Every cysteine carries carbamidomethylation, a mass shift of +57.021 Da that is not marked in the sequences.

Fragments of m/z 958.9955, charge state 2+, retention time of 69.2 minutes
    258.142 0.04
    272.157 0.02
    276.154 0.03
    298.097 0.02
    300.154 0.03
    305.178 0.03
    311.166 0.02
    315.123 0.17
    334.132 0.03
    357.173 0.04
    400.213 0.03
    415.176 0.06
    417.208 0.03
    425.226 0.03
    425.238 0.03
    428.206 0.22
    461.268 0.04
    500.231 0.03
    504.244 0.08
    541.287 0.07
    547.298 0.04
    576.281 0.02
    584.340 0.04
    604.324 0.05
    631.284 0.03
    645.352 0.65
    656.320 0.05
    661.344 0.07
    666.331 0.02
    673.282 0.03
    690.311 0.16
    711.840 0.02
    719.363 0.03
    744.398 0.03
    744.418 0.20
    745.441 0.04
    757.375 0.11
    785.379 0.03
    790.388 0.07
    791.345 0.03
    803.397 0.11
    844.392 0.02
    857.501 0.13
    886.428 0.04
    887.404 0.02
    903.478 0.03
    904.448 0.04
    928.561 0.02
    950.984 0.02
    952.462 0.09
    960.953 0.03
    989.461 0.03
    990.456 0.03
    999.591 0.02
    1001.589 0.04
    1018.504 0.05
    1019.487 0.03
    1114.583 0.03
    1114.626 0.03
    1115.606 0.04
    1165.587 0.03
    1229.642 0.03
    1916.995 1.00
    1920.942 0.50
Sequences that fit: {"LDGEFQLDAAIVPSVGASK": 0.85, "IDGEFQLDAAIVPSVGASK": 0.15}
Mass alone cannot separate the I and L versions.
Mods: none
Molecular formula: C85H137N21O29
Theoretical neutral mass: 1915.9891 Da
Error: -6.6 ppm
Matched intensity: 52%
Neutral mass: 1915.976 Da
Fragment annotation under the best match: 305.18 -> y3+; 461.27 -> y5+; 645.35 -> y7+; 744.42 -> y8+; 857.50 -> y9+; 928.56 -> y10+; 999.59 -> y11+; 1114.63 -> y12+; 415.18 -> b4+; 690.31 -> b6+; 803.40 -> b7+; 989.46 -> b9+; 673.28 -> b6-NH3+; 785.38 -> b7-H2O+; 258.14 -> a3+; 1917.00 -> precursor+; 300.15 -> int. LDA; 504.24 -> int. FQLD; 990.46 -> b9+ isotope

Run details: Cleavage enzyme: trypsin.